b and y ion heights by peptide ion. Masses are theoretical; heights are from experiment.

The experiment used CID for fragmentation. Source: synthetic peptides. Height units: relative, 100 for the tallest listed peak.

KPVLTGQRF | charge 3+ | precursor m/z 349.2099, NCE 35
    166.086 -> I=18 <y1>
    226.155 -> I=14 <b2>
    298.692 -> I=9 <b6++>
    325.223 -> I=14 <b3>
    361.203 -> I=5 <y6++>
    362.721 -> I=9 <b7++>
    410.737 -> I=9 <y7++>
    438.307 -> I=55 <b4>
    440.772 -> I=27 <b8++>
    450.246 -> I=100 <y3>
    507.267 -> I=73 <y4>
    539.355 -> I=18 <b5>
    608.315 -> I=9 <y5>

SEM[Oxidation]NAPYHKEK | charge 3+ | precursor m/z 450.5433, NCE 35
    217.082 -> I=12 <b2>
    364.117 -> I=1 <b3>
    401.216 -> I=9 <y6++>
    404.250 -> I=1 <y3>
    436.735 -> I=5 <y7++>
    493.756 -> I=16 <y8++>
    541.309 -> I=2 <y4>
    549.197 -> I=3 <b5>
    567.274 -> I=100 <y9++>
    602.259 -> I=4 <b10++>
    631.795 -> I=4 <y10++>
    801.425 -> I=2 <y6>

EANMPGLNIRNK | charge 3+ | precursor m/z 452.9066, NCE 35
    147.113 -> I=1 <y1>
    201.087 -> I=3 <b2>
    261.156 -> I=3 <y2>
    265.674 -> I=1 <y4++>
    322.696 -> I=7 <y5++>
    379.238 -> I=7 <y6++>
    407.748 -> I=27 <y7++>
    417.257 -> I=7 <y3>
    446.170 -> I=26 <b4>
    456.275 -> I=100 <y8++>
    521.795 -> I=22 <y9++>
    530.341 -> I=8 <y4>
    548.782 -> I=4 <b10++>
    578.816 -> I=23 <y10++>
    605.803 -> I=3 <b11++>
    614.335 -> I=19 <y11++>
    644.384 -> I=14 <y5>
    757.468 -> I=5 <y6>
    814.489 -> I=11 <y7>

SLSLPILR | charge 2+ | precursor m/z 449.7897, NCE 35
    175.119 -> I=1 <y1>
    201.123 -> I=31 <b2>
    288.203 -> I=8 <y2>
    349.732 -> I=2 <y6++>
    401.287 -> I=17 <y3>
    406.274 -> I=2 <y7++>
    498.340 -> I=52 <y4>
    611.424 -> I=9 <y5>
    698.456 -> I=100 <y6>
    724.460 -> I=1 <b7>